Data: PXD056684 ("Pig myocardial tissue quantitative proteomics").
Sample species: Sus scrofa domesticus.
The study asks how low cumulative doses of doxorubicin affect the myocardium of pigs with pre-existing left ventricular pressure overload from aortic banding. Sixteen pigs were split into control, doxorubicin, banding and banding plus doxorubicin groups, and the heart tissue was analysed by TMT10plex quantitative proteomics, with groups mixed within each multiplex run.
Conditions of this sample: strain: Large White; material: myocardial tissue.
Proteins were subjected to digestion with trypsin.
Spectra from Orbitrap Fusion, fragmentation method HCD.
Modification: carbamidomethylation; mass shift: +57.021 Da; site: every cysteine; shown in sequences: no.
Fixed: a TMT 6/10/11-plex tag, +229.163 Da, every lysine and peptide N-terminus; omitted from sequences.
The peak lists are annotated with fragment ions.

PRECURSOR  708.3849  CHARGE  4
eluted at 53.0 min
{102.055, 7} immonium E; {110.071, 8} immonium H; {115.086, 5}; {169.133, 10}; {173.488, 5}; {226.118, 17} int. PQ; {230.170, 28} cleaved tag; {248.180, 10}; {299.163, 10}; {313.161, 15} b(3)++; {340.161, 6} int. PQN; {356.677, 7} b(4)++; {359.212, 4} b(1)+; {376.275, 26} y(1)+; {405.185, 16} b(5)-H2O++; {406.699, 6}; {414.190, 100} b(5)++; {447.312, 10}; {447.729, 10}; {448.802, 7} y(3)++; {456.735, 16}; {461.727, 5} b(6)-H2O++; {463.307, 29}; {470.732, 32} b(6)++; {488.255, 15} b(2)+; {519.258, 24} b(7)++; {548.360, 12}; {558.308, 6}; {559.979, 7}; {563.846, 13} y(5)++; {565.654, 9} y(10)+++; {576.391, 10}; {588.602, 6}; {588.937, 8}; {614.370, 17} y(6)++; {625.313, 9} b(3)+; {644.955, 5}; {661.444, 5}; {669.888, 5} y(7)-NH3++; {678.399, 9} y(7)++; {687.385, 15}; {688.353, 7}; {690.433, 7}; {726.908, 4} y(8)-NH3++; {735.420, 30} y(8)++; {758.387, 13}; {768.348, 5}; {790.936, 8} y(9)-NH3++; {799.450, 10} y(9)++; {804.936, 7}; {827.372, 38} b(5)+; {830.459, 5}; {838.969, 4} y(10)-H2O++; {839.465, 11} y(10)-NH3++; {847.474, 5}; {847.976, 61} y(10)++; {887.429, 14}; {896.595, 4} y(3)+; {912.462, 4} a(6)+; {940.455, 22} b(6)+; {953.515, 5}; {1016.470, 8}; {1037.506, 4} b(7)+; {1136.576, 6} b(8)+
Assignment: EEHSDLPVPQNQTTEYKK (0.99)
PTMs: only the fixed ones
Theoretical neutral mass: 2829.5117 Da
Matched intensity: 70%
Residues whose order the peaks leave open: T14-E15, Y16-K17
Likely co-fragmented peptide: QAEEAEEQANTNLSK, charge 3, m/z 707.37; its peaks: y(2)+ 463.307, b(3)+ 558.308, y(3)+ 576.391, y(4)+ 690.433, b(5)+ 758.387, b(6)+ 887.429, b(7)+ 1016.470